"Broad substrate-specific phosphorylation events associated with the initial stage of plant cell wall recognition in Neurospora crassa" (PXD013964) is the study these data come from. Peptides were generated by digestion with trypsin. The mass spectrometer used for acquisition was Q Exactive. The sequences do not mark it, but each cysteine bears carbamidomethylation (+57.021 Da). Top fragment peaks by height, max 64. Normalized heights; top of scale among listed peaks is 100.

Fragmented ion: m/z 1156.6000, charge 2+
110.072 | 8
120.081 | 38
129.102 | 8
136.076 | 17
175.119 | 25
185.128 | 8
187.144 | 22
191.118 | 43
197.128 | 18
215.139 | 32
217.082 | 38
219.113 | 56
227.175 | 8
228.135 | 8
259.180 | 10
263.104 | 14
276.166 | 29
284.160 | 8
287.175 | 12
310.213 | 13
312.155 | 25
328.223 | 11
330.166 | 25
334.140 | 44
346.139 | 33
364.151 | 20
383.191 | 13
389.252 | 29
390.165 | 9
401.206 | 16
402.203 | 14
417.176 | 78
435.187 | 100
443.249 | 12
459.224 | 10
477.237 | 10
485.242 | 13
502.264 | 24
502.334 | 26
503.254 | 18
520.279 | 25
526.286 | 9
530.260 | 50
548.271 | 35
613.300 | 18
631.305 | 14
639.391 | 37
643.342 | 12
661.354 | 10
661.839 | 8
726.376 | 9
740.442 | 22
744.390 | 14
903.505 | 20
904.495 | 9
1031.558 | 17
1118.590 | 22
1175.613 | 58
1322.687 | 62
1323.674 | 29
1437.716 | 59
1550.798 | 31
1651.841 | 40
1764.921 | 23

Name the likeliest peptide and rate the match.
AFDTILTLDFGSQYTHLITR
Chance of being right: 0.99

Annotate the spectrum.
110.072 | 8 [imm. H]
120.081 | 38 [imm. F]
129.102 | 8 [none]
136.076 | 17 [imm. Y]
175.119 | 25 [y1]
185.128 | 8 [none]
187.144 | 22 [internal TI-CO]
191.118 | 43 [a2]
197.128 | 18 [internal TI-H2O]
215.139 | 32 [internal TI]
217.082 | 38 [internal DT]
219.113 | 56 [b2]
227.175 | 8 [internal IL]
228.135 | 8 [none]
259.180 | 10 [none]
263.104 | 14 [internal FD]
276.166 | 29 [y2]
284.160 | 8 [none]
287.175 | 12 [none]
310.213 | 13 [internal TIL-H2O]
312.155 | 25 [internal DTI-H2O]
328.223 | 11 [internal TIL]
330.166 | 25 [internal DTI]
334.140 | 44 [b3]
346.139 | 33 [internal FDT-H2O]
364.151 | 20 [internal FDT]
383.191 | 13 [none]
389.252 | 29 [y3]
390.165 | 9 [none]
401.206 | 16 [none]
402.203 | 14 [none]
417.176 | 78 [b4-H2O]
435.187 | 100 [b4]
443.249 | 12 [internal DTIL]
459.224 | 10 [none]
477.237 | 10 [internal FDTI]
485.242 | 13 [none]
502.264 | 24 [none]
502.334 | 26 [y4]
503.254 | 18 [none]
520.279 | 25 [a5]
526.286 | 9 [none]
530.260 | 50 [b5-H2O]
548.271 | 35 [b5]
613.300 | 18 [none]
631.305 | 14 [none]
639.391 | 37 [y5]
643.342 | 12 [b6-H2O]
661.354 | 10 [b6]
661.839 | 8 [y11²⁺]
726.376 | 9 [none]
740.442 | 22 [y6]
744.390 | 14 [b7-H2O]
903.505 | 20 [y7]
904.495 | 9 [none]
1031.558 | 17 [y8]
1118.590 | 22 [y9]
1175.613 | 58 [y10]
1322.687 | 62 [y11]
1323.674 | 29 [none]
1437.716 | 59 [y12]
1550.798 | 31 [y13]
1651.841 | 40 [y14]
1764.921 | 23 [y15]

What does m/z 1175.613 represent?
Ion: y10. m/z: 1175.613. Corresponds to the last 10 residues (GSQYTHLITR), charge 1+.

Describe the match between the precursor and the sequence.
The expected m/z is 1156.5997, making the error +0.3 ppm.

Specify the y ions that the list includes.
y1, y2, y3, y4, y5, y6, y7, y8, y9, y10, y11, y12, y13, y14 and y15.